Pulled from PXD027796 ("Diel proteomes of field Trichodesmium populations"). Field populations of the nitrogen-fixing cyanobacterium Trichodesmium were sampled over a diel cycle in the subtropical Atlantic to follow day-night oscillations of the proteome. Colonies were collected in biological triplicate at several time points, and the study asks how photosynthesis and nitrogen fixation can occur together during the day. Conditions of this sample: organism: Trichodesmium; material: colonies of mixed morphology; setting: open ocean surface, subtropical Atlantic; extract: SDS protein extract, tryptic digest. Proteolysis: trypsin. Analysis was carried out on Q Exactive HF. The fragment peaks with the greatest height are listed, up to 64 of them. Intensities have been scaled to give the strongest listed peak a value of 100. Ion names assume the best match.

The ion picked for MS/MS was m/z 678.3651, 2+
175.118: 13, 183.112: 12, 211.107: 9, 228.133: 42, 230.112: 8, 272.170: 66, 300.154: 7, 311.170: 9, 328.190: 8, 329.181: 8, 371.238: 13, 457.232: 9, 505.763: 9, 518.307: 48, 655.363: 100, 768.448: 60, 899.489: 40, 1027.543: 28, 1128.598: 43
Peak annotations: y1 175.118 | b2-NH3 211.107 | b2 228.133 | internal-TQ 230.112 | y2 272.170 | b3-H2O 311.170 | y5(2+) 328.190 | b3 329.181 | y3 371.238 | y8-NH3(2+) 505.763 | y4 518.307 | y5 655.363 | y6 768.448 | y7 899.489 | y8 1027.543 | y9 1128.598
Assignment: LNTQMIHFVPR
Chance of being right: 80%
Other possibilities: LNTQMLHFVPR (confidence 15%)
Mass alone cannot separate the I and L versions.